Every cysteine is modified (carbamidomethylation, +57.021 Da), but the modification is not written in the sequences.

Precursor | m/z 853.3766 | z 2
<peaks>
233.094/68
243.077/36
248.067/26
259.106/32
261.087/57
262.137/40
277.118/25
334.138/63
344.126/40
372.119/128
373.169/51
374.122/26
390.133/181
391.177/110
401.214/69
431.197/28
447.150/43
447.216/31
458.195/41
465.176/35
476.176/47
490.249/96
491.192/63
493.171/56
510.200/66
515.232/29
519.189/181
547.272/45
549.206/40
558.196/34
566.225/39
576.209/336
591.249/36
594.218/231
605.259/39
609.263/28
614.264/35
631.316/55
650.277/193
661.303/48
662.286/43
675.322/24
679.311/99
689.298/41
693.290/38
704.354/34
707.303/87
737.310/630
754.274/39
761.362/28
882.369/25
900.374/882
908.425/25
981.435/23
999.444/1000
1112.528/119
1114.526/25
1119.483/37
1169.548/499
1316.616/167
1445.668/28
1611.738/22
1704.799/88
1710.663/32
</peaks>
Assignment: EMEFGIVYSCVEDK [near certain]
Mods: only the fixed ones
Molecular formula: C74H112N16O26S2
Calculated mass: 1704.7375 Da
Precursor mass error: +0.7 ppm
Matched intensity: 82%
Cleavages seen: 11 of 13
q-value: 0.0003
Protein: Inositol monophosphatase 1 (Impa1, O55023)
Residues: 116-129
Species: Mus musculus
Residues whose order the peaks leave open: E1-M2, D13-K14
Peak annotations:
a2 233.094
b2-H2O 243.077
internal-SC 248.067
internal-EF-H2O 259.106
b2 261.087
y2 262.137
internal-EF 277.118
internal-EFG 334.138
b3-H2O 372.119
y3-H2O 373.169
b3 390.133
y3 391.177
internal-MEFG 465.176
internal-SCVE 476.176
y4 490.249
internal-VYSC 510.200
b4-H2O 519.189
a5 566.225
b5-H2O 576.209
b5 594.218
y5 650.277
a6 679.311
b6-H2O 689.298
b6 707.303
y6 737.310
y7-H2O 882.369
y7 900.374
y8-H2O 981.435
y8 999.444
y9 1112.528
y10 1169.548
y11 1316.616
y12 1445.668

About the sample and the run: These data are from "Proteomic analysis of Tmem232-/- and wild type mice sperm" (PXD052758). Source organism: Mus musculus. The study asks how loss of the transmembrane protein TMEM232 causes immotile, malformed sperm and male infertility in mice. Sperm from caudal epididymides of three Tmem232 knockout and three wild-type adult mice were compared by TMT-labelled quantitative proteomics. Sample conditions: material: sperm from caudal epididymis; time: 8 weeks old; multiplexed genotypes: Tmem232 knockout and wild type. The enzyme used for digestion was trypsin. Instrument used: timsTOF Pro. These are deconvoluted peaks, so an ion of higher charge, the precursor included, can appear at its 1+ m/z.